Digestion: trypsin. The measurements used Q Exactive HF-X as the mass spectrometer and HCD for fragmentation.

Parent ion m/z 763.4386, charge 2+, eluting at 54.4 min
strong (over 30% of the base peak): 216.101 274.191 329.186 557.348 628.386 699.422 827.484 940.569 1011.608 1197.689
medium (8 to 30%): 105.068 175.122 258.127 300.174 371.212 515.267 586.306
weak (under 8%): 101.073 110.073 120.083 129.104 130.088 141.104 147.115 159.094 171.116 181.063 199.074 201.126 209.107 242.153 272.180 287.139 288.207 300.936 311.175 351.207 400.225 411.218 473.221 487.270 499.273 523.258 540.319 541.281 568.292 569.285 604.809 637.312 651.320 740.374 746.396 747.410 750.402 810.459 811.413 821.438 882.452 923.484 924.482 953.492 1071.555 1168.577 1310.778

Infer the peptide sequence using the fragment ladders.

The precursor ion (m/z 763.4386, charge 2+) has a neutral mass of 1524.863 Da.

The y series goes from the C-terminus, and its starting value is water plus a proton (19.018):
y1 175.122: +156.104 = R
y2 288.207: +113.085 = L/I
y(n) 557.348: +269.141 = unidentified residues
y(n) 628.386: +71.038 = A
y(n) 699.422: +71.036 = A
y(n) 827.484: +128.062 = Q
y(n) 940.569: +113.085 = L/I
y(n) 1011.608: +71.039 = A
y(n) 1197.689: +186.081 = W
y(n) 1310.778: +113.089 = L/I
From the final y ion to the whole peptide (MH+): 215.09 = a gap, perhaps N + T, or Q + S

The b series is read from the N-terminus and starts from a proton (1.007):
b2 216.101: +215.094 = a gap, perhaps N + T, or Q + S
b3 329.186: +113.085 = L/I
b4 515.267: +186.081 = W
b5 586.306: +71.039 = A

Reading, N- to C-terminus: <215.094>LWALQAA<269.141>LR (unresolved stretches are given as masses). Leu and Ile weigh the same, so both are written L.

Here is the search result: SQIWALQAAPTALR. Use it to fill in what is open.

215.094 = SQ (calculated 215.091)
269.141 = PTA (calculated 269.138)
The peptide's calculated mass is 1524.841 Da.

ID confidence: 99%
Peak labels:
175.122	y1+
288.207	y2+
557.348	y5+
628.386	y6+
699.422	y7+
827.484	y8+
940.569	y9+
1011.608	y10+
1197.689	y11+
1310.778	y12+
216.101	b2+
329.186	b3+
515.267	b4+
586.306	b5+
540.319	y5-NH3+
810.459	y8-NH3+
199.074	b2-NH3+
311.175	b3-H2O+
568.292	b5-H2O+
569.285	b5-NH3+
487.270	a4+
242.153	internal-QI
258.127	internal-WA
272.180	internal-IW-CO
300.174	internal-IW
371.212	internal-IWA
499.273	internal-QIWA
101.073	Imm-Q
159.094	Imm-W